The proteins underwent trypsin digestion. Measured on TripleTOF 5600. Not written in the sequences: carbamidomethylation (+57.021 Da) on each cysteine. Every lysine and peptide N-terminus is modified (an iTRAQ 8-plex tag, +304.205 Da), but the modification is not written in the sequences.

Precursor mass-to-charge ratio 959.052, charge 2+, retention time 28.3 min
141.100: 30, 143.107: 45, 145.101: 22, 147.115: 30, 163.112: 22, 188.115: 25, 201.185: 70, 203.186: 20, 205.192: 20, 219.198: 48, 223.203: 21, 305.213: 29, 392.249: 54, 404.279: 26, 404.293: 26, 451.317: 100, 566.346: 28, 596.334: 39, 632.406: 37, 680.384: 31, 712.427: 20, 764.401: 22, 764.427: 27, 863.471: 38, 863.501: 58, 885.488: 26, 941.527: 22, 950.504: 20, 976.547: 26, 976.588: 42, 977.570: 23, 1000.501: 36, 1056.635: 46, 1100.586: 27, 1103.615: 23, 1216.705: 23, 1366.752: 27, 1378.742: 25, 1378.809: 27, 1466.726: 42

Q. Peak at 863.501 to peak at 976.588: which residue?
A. The spacing of 113.087 matches leucine or isoleucine (L/I), whose residue mass is 113.084.

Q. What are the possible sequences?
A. SFGPAVIFNNDK - 0.99

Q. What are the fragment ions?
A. [(305.213, "intact tag"), (392.249, "b1"), (451.317, "y1"), (566.346, "y2"), (596.334, "b3"), (680.384, "y3"), (764.427, "b5"), (863.501, "b6"), (976.588, "b7"), (1378.742, "y10")]